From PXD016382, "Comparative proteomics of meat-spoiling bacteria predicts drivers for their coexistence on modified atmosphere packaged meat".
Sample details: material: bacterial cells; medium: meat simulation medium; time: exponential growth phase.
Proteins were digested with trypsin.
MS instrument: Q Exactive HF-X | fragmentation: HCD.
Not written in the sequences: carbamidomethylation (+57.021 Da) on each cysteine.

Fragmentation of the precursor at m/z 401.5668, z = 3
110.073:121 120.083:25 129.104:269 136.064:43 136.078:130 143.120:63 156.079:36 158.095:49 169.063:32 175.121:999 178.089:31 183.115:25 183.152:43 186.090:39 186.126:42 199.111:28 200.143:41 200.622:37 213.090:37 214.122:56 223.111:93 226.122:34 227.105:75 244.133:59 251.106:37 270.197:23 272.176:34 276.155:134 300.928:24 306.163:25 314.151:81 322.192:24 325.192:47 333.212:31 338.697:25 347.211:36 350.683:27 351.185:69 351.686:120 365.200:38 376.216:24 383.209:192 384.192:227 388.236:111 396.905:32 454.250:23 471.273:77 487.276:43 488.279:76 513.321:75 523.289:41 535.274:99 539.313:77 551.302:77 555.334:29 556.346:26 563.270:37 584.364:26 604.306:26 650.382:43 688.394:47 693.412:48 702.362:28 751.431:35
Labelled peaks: y1+ +R (175.12), y3+ +NV (388.24), y4+ +M(ox) (535.27), b5+ (555.33), y1-NH3+ (158.10), b3-NH3+ (325.19)
Peptide matches: {"VKNVNIM(ox)NVR": 0.90}
Modified residues: oxidation on M7 | Molecular formula: C50H91N17O15S | Monoisotopic mass: 1201.6601 Da | Precursor mass error: +15.3 ppm | Cleavages seen: 4 of 9 | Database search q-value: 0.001 | Species: Carnobacterium maltaromaticum | Order not fixed by the main ion series: V1-N5, N8-V9